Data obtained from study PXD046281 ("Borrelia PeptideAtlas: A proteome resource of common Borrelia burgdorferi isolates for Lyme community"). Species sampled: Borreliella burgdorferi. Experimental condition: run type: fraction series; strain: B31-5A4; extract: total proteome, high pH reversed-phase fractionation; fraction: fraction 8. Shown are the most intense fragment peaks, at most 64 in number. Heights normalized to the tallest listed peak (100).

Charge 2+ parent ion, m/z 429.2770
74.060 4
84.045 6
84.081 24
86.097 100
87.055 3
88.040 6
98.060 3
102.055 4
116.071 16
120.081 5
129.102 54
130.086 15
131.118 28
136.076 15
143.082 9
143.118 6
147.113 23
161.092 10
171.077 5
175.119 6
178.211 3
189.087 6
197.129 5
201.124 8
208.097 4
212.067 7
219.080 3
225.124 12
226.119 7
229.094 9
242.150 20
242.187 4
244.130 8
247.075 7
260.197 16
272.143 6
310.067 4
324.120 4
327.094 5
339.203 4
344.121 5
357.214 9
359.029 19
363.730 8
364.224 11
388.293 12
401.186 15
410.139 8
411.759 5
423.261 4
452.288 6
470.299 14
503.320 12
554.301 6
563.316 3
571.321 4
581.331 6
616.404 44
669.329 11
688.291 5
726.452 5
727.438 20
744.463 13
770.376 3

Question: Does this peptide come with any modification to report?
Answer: Yes, it bears deamidation on N3.

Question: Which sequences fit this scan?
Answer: IQN(+0.98)IKKI
Match confidence: 98%

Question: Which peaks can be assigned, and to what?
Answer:
imm L/I 86.097
y5 616.404
imm K-NH3 84.081
b2 242.150
y6-NH3 727.438
y2 260.197
y6 744.463
b2-NH3 225.124
y3 388.293
y6-NH3++ 364.224
int N(+0.98)IK 357.214
b6++ 363.730
b5-NH3 581.331
imm Q-NH3 84.045
b6 726.452
y2-H2O 242.187

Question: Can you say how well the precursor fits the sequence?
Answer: m/z (calc) = 429.2764; error = +1.4 ppm.

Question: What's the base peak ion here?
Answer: The peak at m/z 86.097 is the ion imm L/I, which here means the immonium ion of leucine or isoleucine.

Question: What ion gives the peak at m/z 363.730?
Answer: The peak at m/z 363.730 is assigned to b6++, which represents the first 6 residues (IQNIKK), charge 2+.